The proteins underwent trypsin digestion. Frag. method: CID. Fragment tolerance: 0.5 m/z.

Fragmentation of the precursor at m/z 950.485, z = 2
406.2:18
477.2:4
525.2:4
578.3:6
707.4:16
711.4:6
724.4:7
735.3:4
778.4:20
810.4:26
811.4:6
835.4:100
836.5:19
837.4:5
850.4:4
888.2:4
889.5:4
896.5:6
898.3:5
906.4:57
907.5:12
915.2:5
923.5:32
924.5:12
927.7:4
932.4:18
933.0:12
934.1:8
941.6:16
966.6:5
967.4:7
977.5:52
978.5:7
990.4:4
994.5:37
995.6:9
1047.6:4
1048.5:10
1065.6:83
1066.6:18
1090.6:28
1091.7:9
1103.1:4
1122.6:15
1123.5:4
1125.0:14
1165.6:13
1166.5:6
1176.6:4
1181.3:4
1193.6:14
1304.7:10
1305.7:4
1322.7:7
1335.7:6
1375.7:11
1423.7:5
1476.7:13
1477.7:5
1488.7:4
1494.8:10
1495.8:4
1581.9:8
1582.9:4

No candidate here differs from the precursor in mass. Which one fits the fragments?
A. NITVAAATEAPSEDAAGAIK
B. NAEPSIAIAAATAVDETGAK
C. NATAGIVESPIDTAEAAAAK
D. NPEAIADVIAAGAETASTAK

Result: D, NPEAIADVIAAGAETASTAK. The b and y ion matches total 1 for A, 2 for B, 0 for C and 24 for D.

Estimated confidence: 0.99
Peak labels: 835.4 is y9, 1065.6 is b11, 906.4 is y10, 977.5 is y11, 994.5 is b10, 923.5 is b9, 1090.6 is y12, 810.4 is b8, 778.4 is y8, 836.5 is y9 M+1, 1066.6 is b11 M+1, 406.2 is y4, 707.4 is y7, 941.6 is prec-18^2, 1122.6 is b12, 1193.6 is b13, 1476.7 is b16-18, 1165.6 is a13, 907.5 is y10 M+1, 924.5 is b9 M+1, 1375.7 is y15, 1494.8 is b16, 1304.7 is y14, 1048.5 is b11-17, 995.6 is b10 M+1, 1091.7 is y12 M+1, 1581.9 is b17, 1322.7 is b14, 978.5 is y11 M+1, 711.4 is b7, 811.4 is b8 M+1, 966.6 is a10, 1423.7 is b15, 477.2 is y5, 525.2 is b5, 1047.6 is b11-18, 1582.9 is b17 M+1, 1488.7 is y16, 1495.8 is b16 M+1, 1176.6 is b13-17, 1123.5 is b12 M+1